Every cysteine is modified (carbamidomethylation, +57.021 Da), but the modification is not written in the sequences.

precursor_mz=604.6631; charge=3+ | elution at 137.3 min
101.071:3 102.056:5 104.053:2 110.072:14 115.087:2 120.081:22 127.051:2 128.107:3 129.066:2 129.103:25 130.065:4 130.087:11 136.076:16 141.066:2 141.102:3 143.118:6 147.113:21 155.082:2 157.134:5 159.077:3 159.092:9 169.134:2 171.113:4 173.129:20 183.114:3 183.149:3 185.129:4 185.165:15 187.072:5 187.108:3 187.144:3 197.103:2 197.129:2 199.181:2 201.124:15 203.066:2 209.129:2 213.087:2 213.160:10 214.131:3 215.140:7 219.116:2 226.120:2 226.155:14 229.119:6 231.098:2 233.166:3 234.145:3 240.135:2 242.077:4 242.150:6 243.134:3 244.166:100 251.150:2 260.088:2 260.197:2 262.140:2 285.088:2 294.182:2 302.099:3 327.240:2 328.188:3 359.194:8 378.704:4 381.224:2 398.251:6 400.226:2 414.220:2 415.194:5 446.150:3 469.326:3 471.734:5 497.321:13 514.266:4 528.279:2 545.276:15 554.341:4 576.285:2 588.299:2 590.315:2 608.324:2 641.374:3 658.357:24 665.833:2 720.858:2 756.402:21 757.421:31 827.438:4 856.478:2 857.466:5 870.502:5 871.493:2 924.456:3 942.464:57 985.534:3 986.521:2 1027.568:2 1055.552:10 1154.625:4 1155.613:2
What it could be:
- GRIAVGSDADIVIWDPK (confident)
Elemental formula: C81H130N22O25
Calculated mass: 1810.9577 Da
Mass error: +5.4 ppm
Cleavages seen: 14 of 16
Organism: Homo sapiens
Measured neutral mass: 1810.967 Da
Order not fixed by the main ion series: G1-R2, I3-A4
Peak identities: 147.113 y1; 244.166 y2; 359.194 y3; 545.276 y4; 658.357 y5; 757.421 y6; 870.502 y7; 985.534 y8; 214.131 b2; 398.251 b4; 497.321 b5; 554.341 b6; 641.374 b7; 756.402 b8; 378.704 b8++; 827.438 b9; 414.220 b9++; 942.464 b10; 471.734 b10++; 1055.552 b11; 528.279 b11++; 1154.625 b12; 129.103 y1-H2O; 130.087 y1-NH3; 226.155 y2-H2O; 197.103 b2-NH3; 381.224 b4-NH3; 924.456 b10-H2O; 469.326 a5; 143.118 int. AV-CO; 157.134 int. IA-CO; 159.077 int. DA-CO; 171.113 int. AV; 185.129 int. IA; 185.165 int. IV-CO; 187.072 int. DA; 201.124 int. DI-CO; 203.066 int. SD; 213.087 int. DP; 213.160 int. IV; 229.119 int. DI; 242.077 int. GSD-H2O; 260.088 int. GSD; 302.099 int. DAD; 328.188 int. DIV; 514.266 int. VIWD; 159.092 W immonium

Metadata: Organism: Homo sapiens. Recorded for this sample: method: Q Exactive, LC-MS/MS. Proteolytic enzyme: trypsin. Which fragmentation method? HCD.